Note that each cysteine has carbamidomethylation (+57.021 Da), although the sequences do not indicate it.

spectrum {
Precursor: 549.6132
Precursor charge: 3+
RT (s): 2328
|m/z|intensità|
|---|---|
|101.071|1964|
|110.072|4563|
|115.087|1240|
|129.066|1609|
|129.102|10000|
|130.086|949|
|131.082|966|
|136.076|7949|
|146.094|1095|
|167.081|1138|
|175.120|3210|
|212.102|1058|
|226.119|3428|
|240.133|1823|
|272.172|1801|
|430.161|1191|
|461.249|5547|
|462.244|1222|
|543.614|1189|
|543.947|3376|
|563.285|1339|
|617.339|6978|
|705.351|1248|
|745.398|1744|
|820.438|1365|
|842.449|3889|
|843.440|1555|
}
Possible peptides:
- QQEQKYPQGVASQR (0.90)
Molecular formula: C69H111N23O24
Theoretical neutral mass: 1645.8172 Da
Mass error: +0.3 ppm
Share of listed intensity explained: 49%
Bond coverage: 5 of 13
Protein match: Insulin-like growth factor 2 mRNA-binding protein 2 (IGF2BP2, Q9Y6M1)
Position in protein: 584-597
Precursor neutral mass: 1645.818 Da
Interpreted peaks:
* 101.071 = a1+
* 136.076 = Imm-Y
* 175.120 = y1+
* 226.119 = PQ internal
* 461.249 = y4+
* 543.614 = p-H2O+++
* 617.339 = y6+
* 745.398 = y7+
* 842.449 = y8+

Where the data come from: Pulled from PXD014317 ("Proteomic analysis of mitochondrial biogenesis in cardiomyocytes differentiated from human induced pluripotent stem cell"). The study's record names Homo sapiens and Mus musculus. Recorded for this sample: material: iPSC-derived cardiomyocytes; time: day 39 of differentiation; extract: mitochondria-enriched protein extract. The proteins had been digested by trypsin. The measurements were made on Q Exactive.